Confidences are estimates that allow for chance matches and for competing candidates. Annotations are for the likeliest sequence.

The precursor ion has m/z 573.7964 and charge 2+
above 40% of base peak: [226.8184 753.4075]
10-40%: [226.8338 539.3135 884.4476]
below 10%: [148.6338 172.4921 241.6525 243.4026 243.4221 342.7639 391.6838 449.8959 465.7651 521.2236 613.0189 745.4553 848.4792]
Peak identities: 539.3135 is b2, 753.4075 is b4, 884.4476 is b5
Ranking:
- [TMTpro]-SFVDMML, probability 0.80
- other, probability 0.20
Precursor neutral mass: 1145.578 Da

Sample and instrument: Source species: Bdellovibrio bacteriovorus HD100. Experimental condition: strain: HD100 and K-12 MG1655; material: cell pellet; genotype: wild type; medium: Ca/HEPES buffer. Protease used: trypsin. The mass spectrometer used for acquisition was Orbitrap Fusion Lumos.